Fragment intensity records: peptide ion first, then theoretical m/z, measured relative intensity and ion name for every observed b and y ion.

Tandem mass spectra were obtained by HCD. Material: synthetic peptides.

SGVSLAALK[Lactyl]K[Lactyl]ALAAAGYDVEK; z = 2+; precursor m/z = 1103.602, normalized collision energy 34
145.061	5	b2
147.113	16	y1
244.129	23	b3
276.155	30	y2
331.161	22	b4
375.224	30	y3
444.245	19	b5
490.251	46	y4
515.282	24	b6
586.320	38	b7
653.314	21	y5
699.404	22	b8
710.336	91	y6
781.373	88	y7
852.410	95	y8
899.520	17	b9
923.447	96	y9
1036.531	72	y10
1099.636	10	b10
1107.568	100	y11
1170.673	11	b11
1283.757	3	b12
1307.684	87	y12
1507.800	56	y13
1620.884	30	y14
1691.921	31	y15
1762.958	17	y16

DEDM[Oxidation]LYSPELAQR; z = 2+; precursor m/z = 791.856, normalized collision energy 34
175.119	100	y1
360.104	37	b3
507.139	18	b4
713.394	42	y6
800.426	50	y7
963.489	58	y8
1076.573	15	y9

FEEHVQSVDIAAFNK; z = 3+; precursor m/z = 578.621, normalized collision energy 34
131.081	1	y2^2
147.113	17	y1
240.134	1	y4^2
261.156	59	y2
272.114	1	b4^2
275.653	1	y5^2
277.118	15	b2
321.648	1	b5^2
332.195	2	y6^2
385.677	8	b6^2
406.161	2	b3
408.224	51	y3
429.193	8	b7^2
479.261	59	y4
536.241	8	b9^2
543.220	41	b4
550.298	100	y5
628.301	1	b11^2
642.288	52	b5
663.382	30	y6
664.852	3	y12^2
729.373	1	y13^2
770.347	36	b6
778.409	74	y7
793.894	2	y14^2
794.376	1	b14^2
857.379	42	b7
877.478	6	y8
956.447	6	b8
964.510	10	y9
1071.474	57	b9
1092.568	4	y10
1184.558	3	b10
1191.637	4	y11

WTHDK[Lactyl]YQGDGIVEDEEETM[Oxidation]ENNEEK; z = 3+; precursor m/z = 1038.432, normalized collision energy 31
147.113	53	y1
276.155	42	y2
288.134	16	b2
425.193	9	b3
452.203	6	b6^2
516.233	31	b7^2
540.220	9	b4
570.230	10	y9^2
630.768	100	b10^2
633.284	4	y5
687.310	6	b11^2
740.336	23	b5
762.326	38	y6
821.307	7	y13^2
903.400	32	b6
909.362	37	y7
923.400	9	b15^2
1010.410	55	y8
1031.458	19	b7
1052.443	12	b17^2
1088.480	17	b8
1139.452	3	y9
1187.479	6	y20^2
1203.506	23	b9
1260.528	15	b10
1268.495	35	y10
1373.612	50	b11
1419.570	14	b23^2
1472.680	4	b12
1601.723	13	b13
1853.759	8	y15

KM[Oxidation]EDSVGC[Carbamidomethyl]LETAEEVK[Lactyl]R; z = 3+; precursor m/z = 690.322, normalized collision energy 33
175.119	58	y1
276.138	7	b2
375.235	18	y2
474.303	29	y3
603.346	57	y4
607.239	8	b5
706.308	32	b6
732.389	68	y5
763.329	22	b7
803.426	55	y6
904.473	100	y7
1033.516	46	y8
1146.600	14	y9

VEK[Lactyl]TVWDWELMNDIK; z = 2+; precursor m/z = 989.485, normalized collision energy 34
147.113	14	y1
229.118	20	b2
260.197	29	y2
375.224	14	y3
429.234	63	b3
489.267	44	y4
530.282	24	b4
620.307	46	y5
629.350	6	b5
733.391	52	y6
745.355	2	b11^2
815.430	4	b6
862.434	28	y7
930.457	5	b7
1048.513	56	y8
1163.540	51	y9
1245.579	3	b9
1349.620	100	y10
1448.688	28	y11
1549.736	28	y12
1749.852	4	y13

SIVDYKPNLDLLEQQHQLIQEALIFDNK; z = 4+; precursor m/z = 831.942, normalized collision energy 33
147.113	16	y1
201.123	100	b2
261.156	50	y2
300.192	11	b3
376.183	34	y3
415.219	18	b4
523.251	85	y4
539.282	2	y9^2
573.295	5	b10^2
578.282	8	b5
629.838	5	b11^2
636.335	54	y5
706.377	3	b6
712.376	2	b18^3
749.419	35	y6
750.901	2	b13^2
784.925	6	y13^2
803.430	2	b7
803.432	2	y20^3
820.456	26	y7
835.771	5	b21^3
841.446	2	y21^3
848.954	2	y14^2
859.450	3	b22^3
912.984	5	y15^2
916.496	6	y23^3
917.473	12	b8
947.489	9	b16^2
949.499	24	y8
970.850	4	y24^3
977.505	10	y16^2
1009.193	2	y25^3
1011.518	30	b17^2
1030.557	6	b9
1034.047	7	y17^2
1042.215	11	y26^3
1068.060	45	b18^2
1077.557	26	y9
1090.589	8	y18^2
1124.602	22	b19^2
1145.584	25	b10
1148.103	4	y19^2
1188.632	16	b20^2
1190.642	16	y10
1253.153	6	b21^2
1258.668	11	b11
1261.666	5	y21^2
1288.671	7	b22^2
1303.726	10	y11
1310.193	39	y22^2
1371.752	2	b12
1431.784	14	y12
1500.794	10	b13
1568.843	8	y13
1756.912	2	b15

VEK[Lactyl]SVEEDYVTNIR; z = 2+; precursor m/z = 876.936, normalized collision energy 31
175.119	33	y1
229.118	39	b2
288.203	35	y2
402.246	22	y3
429.234	61	b3
437.214	6	b7^2
503.294	42	y4
505.251	10	y8^2
516.266	51	b4
576.259	6	b9^2
602.362	13	y5
615.335	6	b5
744.377	2	b6
765.425	45	y6
789.880	9	b13^2
827.402	8	y13^2
880.452	25	y7
988.447	11	b8
1009.495	39	y8
1138.537	100	y9
1237.606	48	y10
1324.638	100	y11
1524.754	23	y12
1578.753	4	b13

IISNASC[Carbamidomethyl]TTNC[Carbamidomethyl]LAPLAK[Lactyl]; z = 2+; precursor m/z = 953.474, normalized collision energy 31
227.175	100	b2
290.171	1	y2
314.207	32	b3
428.250	16	b4
499.287	31	b5
586.320	3	b6
660.818	1	y11^2
684.429	1	y6
844.460	1	y7
847.398	2	b8
958.503	1	y8
1062.488	1	b10
1407.661	1	y12
1503.693	1	b14
1592.741	26	y14

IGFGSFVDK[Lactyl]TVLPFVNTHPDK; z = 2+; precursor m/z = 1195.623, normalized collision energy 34
147.113	13	y1
171.113	7	b2
262.140	17	y2
318.181	5	b3
359.193	69	y3
375.203	7	b4
462.235	9	b5
496.251	28	y4
584.311	3	y10^2
597.299	20	y5
609.303	5	b6
708.372	9	b7
711.342	29	y6
810.410	20	y7
823.398	6	b8
957.479	6	y8
1016.531	4	b18^2
1023.515	5	b9
1054.532	100	y9
1167.616	36	y10
1266.684	18	y11
1367.732	21	y12
1567.848	11	y13
1682.875	12	y14
1781.943	4	y15

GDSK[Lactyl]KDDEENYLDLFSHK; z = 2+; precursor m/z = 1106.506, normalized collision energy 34
147.113	33	y1
173.056	17	b2
284.172	85	y2
371.204	100	y3
518.272	62	y4
631.356	63	y5
703.326	25	b6
746.383	43	y6
818.353	18	b7
859.467	32	y7
947.395	10	b8
1076.438	12	b9
1136.573	24	y9
1265.616	18	y10
1353.544	13	b11
1394.659	11	y11
1509.686	25	y12
1624.713	33	y13

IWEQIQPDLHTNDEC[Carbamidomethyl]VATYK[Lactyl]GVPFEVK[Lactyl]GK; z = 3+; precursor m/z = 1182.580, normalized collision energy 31
147.113	2	y1
204.134	8	y2
300.171	21	b2
404.250	16	y3
429.213	6	b3
438.745	2	y7^2
503.319	7	y4
557.272	12	b4
616.848	2	y10^2
632.361	6	y5
670.356	5	b5
698.380	2	y11^2
784.422	1	y13^2
795.881	1	b13^2
798.414	9	b6
860.402	1	b14^2
876.483	58	y7
895.467	1	b7
975.551	4	y8
1025.470	1	b17^2
1032.572	31	y9
1093.028	1	y18^2
1212.081	100	y20^2
1232.688	11	y10
1260.637	1	b10
1286.095	1	b21^2
1326.136	2	y22^2
1361.685	1	b11
1395.752	6	y11
1496.800	5	y12
1567.837	4	y13
1590.755	1	b13
1666.905	1	y14
1719.797	1	b14

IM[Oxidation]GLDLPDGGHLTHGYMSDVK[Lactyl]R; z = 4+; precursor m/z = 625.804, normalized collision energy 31
175.119	16	y1
237.655	1	y3^2
261.127	22	b2
295.169	1	y4^2
318.148	18	b3
338.685	1	y5^2
375.235	9	y2
404.205	2	y6^2
431.232	2	b4
474.303	24	y3
485.737	1	y7^2
491.910	2	b14^3
510.917	3	b15^3
524.924	2	y13^3
543.932	10	y14^3
546.259	17	b5
582.777	8	y9^2
589.330	12	y4
608.952	5	b17^3
614.625	38	y16^3
633.301	4	y10^2
652.320	13	y17^3
659.343	8	b6
676.362	30	y5
689.843	6	y11^2
728.357	1	y19^3
737.361	1	b14^2
747.364	1	y20^3
758.372	6	y12^2
765.872	1	b15^2
786.883	3	y13^2
796.375	1	y21^3
807.403	26	y6
815.394	22	y14^2
847.404	3	b16^2
871.423	1	b8
872.907	30	y15^2
912.924	9	b17^2
921.434	100	y16^2
928.444	2	b9
970.466	8	y7
977.976	9	y17^2
1027.488	14	y8
1035.489	17	y18^2
1092.031	1	y19^2
1120.542	5	y20^2
1164.547	10	y9
1235.609	2	b12
1265.594	13	y10
1378.678	3	y11

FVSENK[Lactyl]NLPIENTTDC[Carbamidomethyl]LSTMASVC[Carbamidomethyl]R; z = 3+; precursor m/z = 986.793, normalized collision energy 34
175.119	42	y1
247.144	22	b2
334.176	11	b3
502.756	5	b8^2
577.262	10	b5
592.288	100	y5
777.378	17	b6
891.421	22	b7
1004.505	71	b8
1184.522	5	y10
1214.642	11	b10
1299.549	35	y11
1343.684	6	b11
1615.687	15	y14